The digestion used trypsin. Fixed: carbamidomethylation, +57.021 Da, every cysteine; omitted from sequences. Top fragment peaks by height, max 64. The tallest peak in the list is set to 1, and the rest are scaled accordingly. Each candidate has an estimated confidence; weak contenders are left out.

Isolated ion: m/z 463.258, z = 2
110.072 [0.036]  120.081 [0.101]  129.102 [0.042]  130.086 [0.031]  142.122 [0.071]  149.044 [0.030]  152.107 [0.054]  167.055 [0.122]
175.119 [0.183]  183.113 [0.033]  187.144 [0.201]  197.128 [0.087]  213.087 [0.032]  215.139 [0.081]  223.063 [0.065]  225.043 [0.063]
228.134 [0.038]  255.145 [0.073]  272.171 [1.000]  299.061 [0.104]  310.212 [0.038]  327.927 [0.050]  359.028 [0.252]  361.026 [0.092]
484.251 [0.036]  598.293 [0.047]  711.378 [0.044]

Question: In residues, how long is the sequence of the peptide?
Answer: The peptide has 8 residues.

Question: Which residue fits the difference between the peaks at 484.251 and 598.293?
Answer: Spacing 114.042 -> asparagine (N), residue mass 114.043.

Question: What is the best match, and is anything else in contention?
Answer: LTLNPDPR
Chance of being right: 0.99

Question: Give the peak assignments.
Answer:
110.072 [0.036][?]  120.081 [0.101][?]  129.102 [0.042][?]  130.086 [0.031][?]  142.122 [0.071][?]  149.044 [0.030][?]  152.107 [0.054][?]  167.055 [0.122][?]
175.119 [0.183][y1]  183.113 [0.033][?]  187.144 [0.201][a2]  197.128 [0.087][b2-18]  213.087 [0.032][int PD]  215.139 [0.081][b2]  223.063 [0.065][?]  225.043 [0.063][?]
228.134 [0.038][int LN]  255.145 [0.073][y2-17]  272.171 [1.000][y2]  299.061 [0.104][?]  310.212 [0.038][b3-18]  327.927 [0.050][?]  359.028 [0.252][?]  361.026 [0.092][?]
484.251 [0.036][y4]  598.293 [0.047][y5]  711.378 [0.044][y6]

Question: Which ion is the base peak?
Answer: That peak, m/z 272.171, is y2: the last 2 residues (PR), charge 1+.

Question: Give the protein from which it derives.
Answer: isopentenyl-diphosphate Delta-isomerase (LOC134484812, A0ABK0LDG6), residues 159 to 166 (not unique: other genes encoding it, 5).

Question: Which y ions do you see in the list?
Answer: y1, y2, y4, y5 and y6.